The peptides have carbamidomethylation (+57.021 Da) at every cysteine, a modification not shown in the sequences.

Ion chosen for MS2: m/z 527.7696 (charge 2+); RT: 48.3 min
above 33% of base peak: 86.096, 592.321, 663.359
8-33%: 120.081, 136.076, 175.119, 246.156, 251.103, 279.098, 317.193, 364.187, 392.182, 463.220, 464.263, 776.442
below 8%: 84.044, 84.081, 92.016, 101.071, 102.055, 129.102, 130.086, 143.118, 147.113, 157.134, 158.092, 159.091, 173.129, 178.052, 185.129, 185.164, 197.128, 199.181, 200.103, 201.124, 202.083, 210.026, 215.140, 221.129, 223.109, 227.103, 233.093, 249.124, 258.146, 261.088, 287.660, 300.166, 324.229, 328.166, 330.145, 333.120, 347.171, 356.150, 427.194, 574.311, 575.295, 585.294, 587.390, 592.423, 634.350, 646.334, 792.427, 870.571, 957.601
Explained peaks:
| m/z | ion |
|---|---|
| 175.12 | y1 +R |
| 246.16 | y2 +A |
| 317.19 | y3 +A |
| 464.26 | y4 +F |
| 592.32 | y5 +Q |
| 663.36 | y6 +A |
| 776.44 | y7 +L |
| 279.10 | b2 +[Formyl]-SY |
| 392.18 | b3 +L |
| 463.22 | b4 +A |
| 158.09 | y1-NH3 |
| 300.17 | y3-NH3 |
| 575.30 | y5-NH3 |
| 646.33 | y6-NH3 |
| 261.09 | b2-H2O |
| 251.10 | a2 |
| 364.19 | a3 |
| 157.13 | internal LA-CO |
| 185.13 | internal LA |
| 200.10 | internal AQ |
| 347.17 | internal AQF |
| 84.04 | imm(Q-NH3) |
| 86.10 | imm(L/I) |
| 101.07 | imm(Q) |
| 120.08 | imm(F) |
| 136.08 | imm(Y) |
Possible identities: {"[Formyl]-SYLAQFAAR": "85%"}
Calculated mass: 1053.5243 Da; Cleavages seen: 7 of 8; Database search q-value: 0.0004; Source protein: Eukaryotic translation initiation factor 4 gamma 2 (Eif4g2, Q62448); Taxon: Mus musculus; Measured neutral mass: 1053.525 Da; Stretches of unproven order: S1-Y2

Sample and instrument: The biological material was derived from Mus musculus. Recorded for this sample: material: keratinocytes; genotype: Cre-inducible TurboID-MAP3K1 transgenic. Proteolysis: trypsin. Acquisition details: instrument Orbitrap Eclipse, fragmentation HCD.